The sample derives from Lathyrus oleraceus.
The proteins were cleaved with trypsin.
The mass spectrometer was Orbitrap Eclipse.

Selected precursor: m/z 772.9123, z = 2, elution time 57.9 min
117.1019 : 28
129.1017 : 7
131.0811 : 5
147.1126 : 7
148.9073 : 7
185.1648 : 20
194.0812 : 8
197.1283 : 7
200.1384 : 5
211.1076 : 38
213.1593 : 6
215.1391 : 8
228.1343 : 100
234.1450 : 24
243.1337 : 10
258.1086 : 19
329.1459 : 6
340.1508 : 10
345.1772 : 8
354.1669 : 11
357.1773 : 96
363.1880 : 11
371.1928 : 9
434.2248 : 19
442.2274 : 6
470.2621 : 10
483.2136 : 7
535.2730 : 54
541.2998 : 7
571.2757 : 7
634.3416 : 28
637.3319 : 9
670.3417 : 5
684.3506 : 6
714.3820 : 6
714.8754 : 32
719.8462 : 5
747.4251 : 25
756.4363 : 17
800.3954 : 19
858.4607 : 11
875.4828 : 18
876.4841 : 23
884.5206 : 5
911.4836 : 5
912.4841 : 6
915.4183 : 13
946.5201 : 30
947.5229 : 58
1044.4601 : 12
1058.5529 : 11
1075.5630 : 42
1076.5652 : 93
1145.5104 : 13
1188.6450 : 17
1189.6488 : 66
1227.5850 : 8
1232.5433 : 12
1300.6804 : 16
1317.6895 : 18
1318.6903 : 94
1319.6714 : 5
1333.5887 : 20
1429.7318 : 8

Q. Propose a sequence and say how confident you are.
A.
1. VQEIEAQLVTAESK - almost certain

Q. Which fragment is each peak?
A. 129.10 [y1-18], 147.11 [y1], 200.14 [a2], 211.11 [b2-17], 215.14 [internal-EI-28], 228.13 [b2], 234.15 [y2], 243.13 [internal-EI], 258.11 [internal-QE], 329.15 [internal-EAQ], 340.15 [b3-17], 345.18 [y3-18], 357.18 [b3], 363.19 [y3], 371.19 [internal-QEI], 434.22 [y4], 442.23 [internal-IEAQ], 470.26 [b4], 535.27 [y5], 634.34 [y6], 670.34 [b6], 747.43 [y7], 858.46 [y8-17], 875.48 [y8], 911.48 [b8], 946.52 [y9], 1075.56 [y10], 1188.65 [y11], 1317.69 [y12]
Probably mixed in: LVTSTEDYGIEYR, charge 2, m/z 773.38; its peaks: 213.16 [b2], 637.33 [y5], 800.40 [y6], 915.42 [y7], 1044.46 [y8], 1145.51 [y9], 1232.54 [y10], 1333.59 [y11]